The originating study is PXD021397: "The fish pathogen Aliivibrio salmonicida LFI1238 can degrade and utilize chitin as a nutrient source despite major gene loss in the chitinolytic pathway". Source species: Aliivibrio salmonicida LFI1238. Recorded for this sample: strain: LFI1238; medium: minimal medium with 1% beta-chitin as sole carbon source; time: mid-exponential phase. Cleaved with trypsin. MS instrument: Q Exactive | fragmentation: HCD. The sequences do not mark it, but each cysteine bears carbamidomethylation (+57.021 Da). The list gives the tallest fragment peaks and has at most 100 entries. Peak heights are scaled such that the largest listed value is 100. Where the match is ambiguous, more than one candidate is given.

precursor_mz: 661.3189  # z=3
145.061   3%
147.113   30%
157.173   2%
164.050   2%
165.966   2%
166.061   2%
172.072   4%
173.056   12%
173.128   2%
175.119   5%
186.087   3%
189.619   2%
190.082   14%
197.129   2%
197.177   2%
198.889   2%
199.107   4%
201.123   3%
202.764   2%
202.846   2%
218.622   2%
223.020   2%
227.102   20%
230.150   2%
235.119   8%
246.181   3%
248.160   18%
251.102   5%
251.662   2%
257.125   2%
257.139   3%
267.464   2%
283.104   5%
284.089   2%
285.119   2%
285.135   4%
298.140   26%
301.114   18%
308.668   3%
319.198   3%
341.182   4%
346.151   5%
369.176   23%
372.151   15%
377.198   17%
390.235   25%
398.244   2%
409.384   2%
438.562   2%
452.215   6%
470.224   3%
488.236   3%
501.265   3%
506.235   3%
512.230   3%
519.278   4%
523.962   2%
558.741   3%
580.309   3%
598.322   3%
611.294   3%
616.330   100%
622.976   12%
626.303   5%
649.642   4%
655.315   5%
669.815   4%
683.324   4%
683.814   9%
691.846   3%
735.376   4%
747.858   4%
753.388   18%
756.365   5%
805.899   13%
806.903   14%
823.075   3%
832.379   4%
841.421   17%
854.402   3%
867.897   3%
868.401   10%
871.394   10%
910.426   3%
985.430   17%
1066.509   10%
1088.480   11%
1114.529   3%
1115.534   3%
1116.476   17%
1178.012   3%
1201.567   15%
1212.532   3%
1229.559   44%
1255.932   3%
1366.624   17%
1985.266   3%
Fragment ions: 147.113 y1 +K | 248.160 y2 +T | 319.198 y3 +A | 390.235 y4 +A | 519.278 y5 +E | 616.330 y6 +P | 308.668 y6^2+ | 753.388 y7 +H | 377.198 y7^2+ | 691.846 y12^2+ | 805.899 y14^2+ +VE | 841.421 y15^2+ +A | 622.976 y17^3+ +GQ | 173.056 b2 +DG | 301.114 b3 +Q | 372.151 b4 +A | 756.365 b7 +VER | 871.394 b8 +D | 985.430 b9 +N | 1116.476 b10 +M | 558.741 b10^2+ | 1229.559 b11 +L | 1366.624 b12 +H | 683.814 b12^2+ | 832.379 b15^2+ +PEA | 867.897 b16^2+ +A | 230.150 y2-H2O | 501.265 y5-H2O | 598.322 y6-H2O | 735.376 y7-H2O | 747.858 y13-NH3^2+ | 283.104 b3-H2O | 284.089 b3-NH3 | 1212.532 b11-NH3 | 145.061 a2 | 1088.480 a10 | 1201.567 a11 | 655.315 precursor-H2O^3+ | 186.087 internal GQ | 199.107 internal PE-CO | 227.102 internal PE | 235.119 internal HP | 257.125 internal GQA | 298.140 internal PEA | 369.176 internal PEAA | 470.224 internal PEAAT
Peptide: DGQAVERDNMLHPEAATK (confidence 99%)
Mods: none
Elemental formula: C81H132N26O30S
Monoisotopic mass: 1980.9323 Da
Share of listed intensity explained: 76%
Bond coverage: 16 of 17
Protein: Pyruvate dehydrogenase E1 component (aceE, B6ELF6)
Position in protein: 768-785
Order not shown by the fragments: V5-E6